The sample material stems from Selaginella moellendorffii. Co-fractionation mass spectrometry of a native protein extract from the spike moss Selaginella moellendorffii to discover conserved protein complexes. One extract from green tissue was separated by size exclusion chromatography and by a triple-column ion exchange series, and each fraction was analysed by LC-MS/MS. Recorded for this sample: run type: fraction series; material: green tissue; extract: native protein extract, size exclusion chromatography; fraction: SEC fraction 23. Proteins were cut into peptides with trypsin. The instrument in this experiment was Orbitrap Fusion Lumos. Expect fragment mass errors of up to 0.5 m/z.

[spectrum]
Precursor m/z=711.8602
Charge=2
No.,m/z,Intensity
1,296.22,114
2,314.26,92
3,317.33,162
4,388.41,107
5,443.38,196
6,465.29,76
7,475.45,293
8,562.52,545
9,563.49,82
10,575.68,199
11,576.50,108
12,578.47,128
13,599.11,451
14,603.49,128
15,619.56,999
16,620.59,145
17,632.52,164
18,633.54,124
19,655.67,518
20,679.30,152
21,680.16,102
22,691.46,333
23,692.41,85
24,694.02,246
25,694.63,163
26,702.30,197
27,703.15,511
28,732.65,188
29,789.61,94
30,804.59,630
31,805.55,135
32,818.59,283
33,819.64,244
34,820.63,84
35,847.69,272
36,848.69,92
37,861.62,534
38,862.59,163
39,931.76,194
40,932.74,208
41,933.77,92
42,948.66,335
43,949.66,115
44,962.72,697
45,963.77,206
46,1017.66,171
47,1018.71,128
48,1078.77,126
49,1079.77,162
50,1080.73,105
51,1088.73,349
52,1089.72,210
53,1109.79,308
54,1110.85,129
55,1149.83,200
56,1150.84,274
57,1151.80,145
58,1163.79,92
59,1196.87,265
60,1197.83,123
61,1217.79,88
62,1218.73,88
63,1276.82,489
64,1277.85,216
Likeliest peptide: [Acetyl]-AISFDDLGSSAGLK
Match confidence: confident
Competing matches: none close
PTMs: acetylation on the N-terminus
Molecular formula: C62H99N15O23
Explained intensity: 71%
Bond coverage: 13 of 13
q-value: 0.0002
Observed mass: 1421.706 Da
Residues whose order the peaks leave open: none
Peak annotations: 317.33: y3 +GLK, 388.41: y4 +A, 475.45: y5 +S, 562.52: y6 +S, 619.56: y7 +G, 732.65: y8 +L, 847.69: y9 +D, 962.72: y10 +D, 1109.79: y11 +F, 1196.87: y12 +S, 599.11: y12 2+, 655.67: y13 2+ +I, 314.26: b3 +[Acetyl]-AIS, 576.50: b5 +FD, 691.46: b6 +D, 804.59: b7 +L, 861.62: b8 +G, 948.66: b9 +S, 1163.79: b12 +SAG, 1276.82: b13 +L, 443.38: b4-H2O, 1017.66: b10-H2O, 1088.73: b11-H2O, 703.15: p-H2O 2+, 563.49: y6 iso1, 620.59: y7 iso1, 692.41: b6 iso1, 805.55: b7 iso1, 848.69: y9 iso1, 862.59: b8 iso1, 949.66: b9 iso1, 963.77: y10 iso1, 1018.71: b10-H2O iso1, 1089.72: b11-H2O iso1, 1110.85: y11 iso1, 1197.83: y12 iso1, 1277.85: b13 iso1